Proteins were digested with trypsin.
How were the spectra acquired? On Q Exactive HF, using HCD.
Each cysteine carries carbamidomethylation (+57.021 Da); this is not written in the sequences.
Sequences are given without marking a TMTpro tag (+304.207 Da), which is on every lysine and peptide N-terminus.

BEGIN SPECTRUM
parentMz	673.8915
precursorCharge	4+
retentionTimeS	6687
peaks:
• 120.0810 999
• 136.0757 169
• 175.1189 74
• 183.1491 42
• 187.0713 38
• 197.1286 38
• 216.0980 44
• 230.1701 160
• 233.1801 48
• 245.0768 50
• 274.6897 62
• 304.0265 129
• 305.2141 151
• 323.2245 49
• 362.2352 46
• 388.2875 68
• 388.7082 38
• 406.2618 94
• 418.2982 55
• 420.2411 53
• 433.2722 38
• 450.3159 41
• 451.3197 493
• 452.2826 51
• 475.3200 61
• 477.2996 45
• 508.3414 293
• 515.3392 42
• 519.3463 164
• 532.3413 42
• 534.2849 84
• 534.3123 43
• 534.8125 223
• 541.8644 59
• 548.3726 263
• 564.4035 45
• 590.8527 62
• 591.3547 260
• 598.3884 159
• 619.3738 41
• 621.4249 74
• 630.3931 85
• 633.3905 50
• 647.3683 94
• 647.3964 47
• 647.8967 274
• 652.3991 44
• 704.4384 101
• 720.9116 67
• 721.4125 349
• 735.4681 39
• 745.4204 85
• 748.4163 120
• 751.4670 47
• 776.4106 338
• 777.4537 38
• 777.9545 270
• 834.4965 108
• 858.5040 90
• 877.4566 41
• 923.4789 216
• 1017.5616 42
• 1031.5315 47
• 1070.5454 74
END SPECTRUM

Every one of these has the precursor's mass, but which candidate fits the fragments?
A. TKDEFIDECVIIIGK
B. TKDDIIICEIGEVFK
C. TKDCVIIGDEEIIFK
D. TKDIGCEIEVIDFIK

TKDDIIICEIGEVFK, candidate B. The number of matched b and y ions is 6 for A, 8 for B, 4 for C and 4 for D.

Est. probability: 0.99
Peaks accounted for: 451.3197 y1; 598.3884 y2; 406.2618 b1; 477.2996 b3^2; 534.8125 b4^2; 591.3547 b5^2; 647.8967 b6^2; 704.4384 b7^2; 120.0810 imm(F); 305.2141 intact tag
Likely interfering peptide: GIGTDEATIIDIITQR, charge 3, m/z 674.05; its peaks: 175.1189 y1; 475.3200 b2; 532.3413 b3; 630.3931 y5; 633.3905 b4; 745.4204 y6; 748.4163 b5; 858.5040 y7; 877.4566 b6